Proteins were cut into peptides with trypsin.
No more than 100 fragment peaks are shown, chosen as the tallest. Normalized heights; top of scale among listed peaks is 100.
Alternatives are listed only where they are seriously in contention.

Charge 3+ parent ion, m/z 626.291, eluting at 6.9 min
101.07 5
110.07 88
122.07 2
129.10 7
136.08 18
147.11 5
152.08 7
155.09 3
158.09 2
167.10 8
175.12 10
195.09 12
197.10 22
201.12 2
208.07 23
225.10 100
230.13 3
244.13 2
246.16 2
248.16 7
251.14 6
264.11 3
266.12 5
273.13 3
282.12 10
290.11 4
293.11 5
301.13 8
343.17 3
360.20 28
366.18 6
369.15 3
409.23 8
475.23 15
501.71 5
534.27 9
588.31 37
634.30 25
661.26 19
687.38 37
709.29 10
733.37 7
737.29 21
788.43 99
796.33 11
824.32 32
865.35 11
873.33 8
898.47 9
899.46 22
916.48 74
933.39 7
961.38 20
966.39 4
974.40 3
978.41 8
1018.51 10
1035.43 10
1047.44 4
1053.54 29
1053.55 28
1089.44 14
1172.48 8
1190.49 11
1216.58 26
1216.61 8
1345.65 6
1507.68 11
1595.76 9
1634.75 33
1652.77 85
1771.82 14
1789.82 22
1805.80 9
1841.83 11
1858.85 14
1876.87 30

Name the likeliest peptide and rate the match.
{"SHGSYEYHQTVLDNAR": 0.99}

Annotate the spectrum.
ion	m/z
immonium Q	101.07
immonium H	110.07
immonium Y	136.08
y1-NH3	158.09
y1	175.12
internal HG	195.09
a2	197.10
internal TV	201.12
b2	225.10
y2	246.16
b3-H2O	264.11
internal HQ	266.12
internal YH-CO	273.13
b3	282.12
internal YE	293.11
internal YH	301.13
y3-NH3	343.17
y3	360.20
b4	369.15
y4	475.23
y5	588.31
b6	661.26
y6	687.38
y7	788.43
b7	824.32
y8-H2O	898.47
y8-NH3	899.46
y8	916.48
a8	933.39
b8	961.38
y9	1053.54
b9	1089.44
b10-H2O	1172.48
b10	1190.49
y10	1216.61
y11	1345.65
y13	1595.76
y14-H2O	1634.75
y14	1652.77
y15-H2O	1771.82
y15	1789.82

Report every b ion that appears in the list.
b2, b3, b4, b6, b7, b8, b9 and b10.